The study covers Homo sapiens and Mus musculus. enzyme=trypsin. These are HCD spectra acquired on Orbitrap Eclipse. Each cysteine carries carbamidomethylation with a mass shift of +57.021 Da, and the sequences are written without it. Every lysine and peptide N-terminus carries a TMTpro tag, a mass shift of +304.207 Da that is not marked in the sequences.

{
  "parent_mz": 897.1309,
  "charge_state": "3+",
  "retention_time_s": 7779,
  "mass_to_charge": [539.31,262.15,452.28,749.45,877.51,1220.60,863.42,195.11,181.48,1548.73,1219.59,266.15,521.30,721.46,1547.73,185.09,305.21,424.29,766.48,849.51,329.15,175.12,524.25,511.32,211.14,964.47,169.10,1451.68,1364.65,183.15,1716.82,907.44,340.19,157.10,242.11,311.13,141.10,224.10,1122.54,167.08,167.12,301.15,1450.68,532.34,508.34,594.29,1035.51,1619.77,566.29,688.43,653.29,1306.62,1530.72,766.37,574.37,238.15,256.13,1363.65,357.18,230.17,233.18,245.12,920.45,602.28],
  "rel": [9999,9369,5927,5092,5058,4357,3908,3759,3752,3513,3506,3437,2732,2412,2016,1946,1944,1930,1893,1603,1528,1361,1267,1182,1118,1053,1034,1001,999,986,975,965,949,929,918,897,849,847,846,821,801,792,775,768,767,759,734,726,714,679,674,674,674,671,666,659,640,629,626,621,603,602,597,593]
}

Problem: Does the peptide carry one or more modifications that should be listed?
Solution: No, there is none to report.

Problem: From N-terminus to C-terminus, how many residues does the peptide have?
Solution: Number of residues: 23.

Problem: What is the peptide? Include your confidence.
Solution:
  FSPLQPPAPSGSPSATPLEFDSR (0.99)

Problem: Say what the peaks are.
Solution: 175.12 -> y(1), 262.15 -> y(2), 524.25 -> y(4), 653.29 -> y(5), 766.37 -> y(6), 863.42 -> y(7), 964.47 -> y(8), 1035.51 -> y(9), 1122.54 -> y(10), 1219.59 -> y(11), 1306.62 -> y(12), 1363.65 -> y(13), 1450.68 -> y(14), 1547.73 -> y(15), 452.28 -> b(1), 539.31 -> b(2), 749.45 -> b(4), 877.51 -> b(5), 245.12 -> y(2)-NH3, 521.30 -> b(2)-H2O, 424.29 -> a(1), 511.32 -> a(2), 721.46 -> a(4), 849.51 -> a(5), 141.10 -> internal PA-CO, 157.10 -> internal SP-CO, 167.08 -> internal SP-H2O, 167.12 -> internal PP-CO, 169.10 -> internal PA, 183.15 -> internal PL-CO, 185.09 -> internal SP, 195.11 -> internal PP, 211.14 -> internal PL, 224.10 -> internal PSG-H2O, 242.11 -> internal PSG, 256.13 -> internal APS, 266.15 -> internal PPA, 329.15 -> internal PSGS, 340.19 -> internal PLE, 357.18 -> internal PSAT, 602.28 -> internal PLEFD, 305.21 -> intact tag, 1220.60 -> y(11) 13C, 1364.65 -> y(13) 13C, 1451.68 -> y(14) 13C, 1548.73 -> y(15) 13C

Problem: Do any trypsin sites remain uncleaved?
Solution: Count: 0.

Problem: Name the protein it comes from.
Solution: Eukaryotic translation initiation factor 4 gamma 3 (Eif4g3, Q80XI3, Mus musculus), residues 1096 to 1118.

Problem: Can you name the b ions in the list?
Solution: b1, b2, b4 and b5.

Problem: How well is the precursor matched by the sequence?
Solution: The theoretical value, m/z 897.1313, yields a relative error of -0.4 ppm.